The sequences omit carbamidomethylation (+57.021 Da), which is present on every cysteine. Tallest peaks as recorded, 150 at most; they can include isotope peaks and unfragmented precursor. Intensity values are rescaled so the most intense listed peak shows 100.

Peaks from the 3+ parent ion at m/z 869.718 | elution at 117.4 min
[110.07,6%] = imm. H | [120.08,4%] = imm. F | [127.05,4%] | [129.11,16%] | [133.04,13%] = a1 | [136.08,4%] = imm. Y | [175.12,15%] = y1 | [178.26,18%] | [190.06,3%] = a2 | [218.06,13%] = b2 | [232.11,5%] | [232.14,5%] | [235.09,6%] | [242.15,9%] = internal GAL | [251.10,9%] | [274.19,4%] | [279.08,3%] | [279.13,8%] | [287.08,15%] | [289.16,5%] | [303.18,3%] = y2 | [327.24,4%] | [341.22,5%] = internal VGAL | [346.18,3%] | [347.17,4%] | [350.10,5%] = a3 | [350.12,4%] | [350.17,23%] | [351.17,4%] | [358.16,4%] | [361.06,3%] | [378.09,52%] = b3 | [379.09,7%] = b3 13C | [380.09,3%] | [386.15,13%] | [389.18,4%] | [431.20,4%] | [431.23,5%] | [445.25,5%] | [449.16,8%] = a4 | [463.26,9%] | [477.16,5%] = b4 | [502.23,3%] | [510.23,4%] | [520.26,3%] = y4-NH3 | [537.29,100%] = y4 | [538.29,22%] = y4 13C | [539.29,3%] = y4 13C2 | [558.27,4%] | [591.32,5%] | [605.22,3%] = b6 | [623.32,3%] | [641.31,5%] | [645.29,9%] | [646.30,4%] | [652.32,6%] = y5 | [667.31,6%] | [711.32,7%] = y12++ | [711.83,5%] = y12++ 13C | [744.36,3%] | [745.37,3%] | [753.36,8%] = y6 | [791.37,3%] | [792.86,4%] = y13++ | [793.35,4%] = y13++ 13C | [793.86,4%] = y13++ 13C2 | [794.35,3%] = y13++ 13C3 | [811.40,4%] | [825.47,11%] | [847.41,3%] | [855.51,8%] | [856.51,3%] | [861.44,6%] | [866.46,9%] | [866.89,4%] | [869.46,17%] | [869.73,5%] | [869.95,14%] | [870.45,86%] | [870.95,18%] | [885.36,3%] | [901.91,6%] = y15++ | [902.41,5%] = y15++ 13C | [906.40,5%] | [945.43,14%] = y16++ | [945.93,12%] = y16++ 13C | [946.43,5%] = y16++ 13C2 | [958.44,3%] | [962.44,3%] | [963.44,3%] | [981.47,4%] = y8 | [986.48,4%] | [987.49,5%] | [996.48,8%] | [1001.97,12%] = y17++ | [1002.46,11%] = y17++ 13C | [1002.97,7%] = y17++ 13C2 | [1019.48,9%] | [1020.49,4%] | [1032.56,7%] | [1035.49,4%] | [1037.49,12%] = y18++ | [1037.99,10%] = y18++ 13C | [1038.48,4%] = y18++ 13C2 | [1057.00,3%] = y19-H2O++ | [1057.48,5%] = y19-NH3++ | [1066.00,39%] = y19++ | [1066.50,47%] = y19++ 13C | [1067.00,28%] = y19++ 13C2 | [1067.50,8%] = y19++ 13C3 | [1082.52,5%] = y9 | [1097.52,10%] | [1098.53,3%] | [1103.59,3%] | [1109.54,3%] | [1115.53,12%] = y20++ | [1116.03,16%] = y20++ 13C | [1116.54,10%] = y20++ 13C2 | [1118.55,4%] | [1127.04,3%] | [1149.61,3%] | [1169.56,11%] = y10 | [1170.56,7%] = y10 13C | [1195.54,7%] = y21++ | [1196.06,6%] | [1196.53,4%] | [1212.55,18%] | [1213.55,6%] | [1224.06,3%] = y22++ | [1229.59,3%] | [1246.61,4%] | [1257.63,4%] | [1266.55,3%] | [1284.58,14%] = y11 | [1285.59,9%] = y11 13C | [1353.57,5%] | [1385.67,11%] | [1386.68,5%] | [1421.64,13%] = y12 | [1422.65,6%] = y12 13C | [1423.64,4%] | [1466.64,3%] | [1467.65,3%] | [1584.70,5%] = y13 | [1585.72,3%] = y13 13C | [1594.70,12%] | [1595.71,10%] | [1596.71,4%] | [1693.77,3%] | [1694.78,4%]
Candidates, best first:
1. CGCVGALSAFYHDSTDITDPHQR (confidence 99%)
Calculated monoisotopic mass: 2606.1278 Da | Explained intensity: 52% | Protein: Citrate synthase (gltA, Q2K8X4) | Residues: 136-158 | Species: Rhizobium etli | Observed mass: 2606.132 Da | Cleavage: one end was not made by the enzyme

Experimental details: Species sampled: Rhizobium etli CFN 42. The sample: strain: CFN42; material: free-living cells; setting: free-living culture; time: 6 h growth; medium: minimal medium with ammonium chloride and succinate. Proteins were proteolysed with trypsin. The spectra come from LTQ, and fragmentation was by HCD.